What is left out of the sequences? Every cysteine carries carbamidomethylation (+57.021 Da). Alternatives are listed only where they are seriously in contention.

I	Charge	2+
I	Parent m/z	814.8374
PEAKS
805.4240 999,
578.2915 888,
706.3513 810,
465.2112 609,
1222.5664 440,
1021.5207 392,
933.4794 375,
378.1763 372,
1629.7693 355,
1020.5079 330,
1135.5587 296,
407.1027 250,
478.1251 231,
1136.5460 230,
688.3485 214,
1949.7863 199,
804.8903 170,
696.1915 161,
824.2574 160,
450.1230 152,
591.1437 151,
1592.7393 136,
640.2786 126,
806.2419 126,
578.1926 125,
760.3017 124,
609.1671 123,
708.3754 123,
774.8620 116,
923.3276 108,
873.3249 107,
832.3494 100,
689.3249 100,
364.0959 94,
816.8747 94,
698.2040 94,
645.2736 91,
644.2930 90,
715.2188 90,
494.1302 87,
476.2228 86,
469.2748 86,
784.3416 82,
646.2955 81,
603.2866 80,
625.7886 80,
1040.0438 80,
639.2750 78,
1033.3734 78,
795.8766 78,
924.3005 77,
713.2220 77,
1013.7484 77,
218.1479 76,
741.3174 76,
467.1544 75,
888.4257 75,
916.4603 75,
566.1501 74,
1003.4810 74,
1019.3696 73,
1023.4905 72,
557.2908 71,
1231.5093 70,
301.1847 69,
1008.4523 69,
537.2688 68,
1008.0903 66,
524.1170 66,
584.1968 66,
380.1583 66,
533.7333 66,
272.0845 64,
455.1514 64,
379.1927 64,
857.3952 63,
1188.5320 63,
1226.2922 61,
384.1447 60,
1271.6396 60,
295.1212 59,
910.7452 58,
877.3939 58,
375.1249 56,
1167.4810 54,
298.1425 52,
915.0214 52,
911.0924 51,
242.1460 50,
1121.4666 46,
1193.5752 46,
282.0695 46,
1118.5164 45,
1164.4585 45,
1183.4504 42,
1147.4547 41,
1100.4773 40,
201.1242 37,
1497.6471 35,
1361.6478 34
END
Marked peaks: 218.1479 is y2; 378.1763 is y3; 465.2112 is y4; 578.2915 is y5; 706.3513 is y6; 805.4240 is y7; 933.4794 is y8; 1020.5079 is y9; 1135.5587 is y10; 1222.5664 is y11; 1497.6471 is y13; 407.1027 is b3; 494.1302 is b4; 609.1671 is b5; 696.1915 is b6; 824.2574 is b7; 923.3276 is b8; 1164.4585 is b10; 201.1242 is y2-NH3; 688.3485 is y6-H2O; 689.3249 is y6-NH3; 916.4603 is y8-NH3; 1003.4810 is y9-NH3; 1118.5164 is y10-NH3; 603.2866 is y11-NH3++; 591.1437 is b5-H2O; 806.2419 is b7-H2O; 1033.3734 is b9-H2O; 1147.4547 is b10-NH3; 450.1230 is int(CSDS); 469.2748 is int(QVQL)
Candidates: {"MDCSDSQVQLSCAK": "99%"}
Chemical formula: C62H105N19O26S3 | Theoretical neutral mass: 1627.6640 Da | Share of listed intensity explained: 54% | Cleavages seen: 11 of 13 | Protein match: Leucine rich repeat containing 37 (Lrrc37, A2A9H6) | Location: 3459-3472 | Precursor neutral mass: 1627.660 Da | Order taken from the database: D2-C3, A13-K14

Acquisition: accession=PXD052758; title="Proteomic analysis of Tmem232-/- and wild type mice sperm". Sample from Mus musculus. The sample: material: sperm from caudal epididymis; time: 8 weeks old; multiplexed genotypes: Tmem232 knockout and wild type. The protease here was trypsin. Instrument used: timsTOF Pro. Note that fragments of known charge are reported as if singly charged.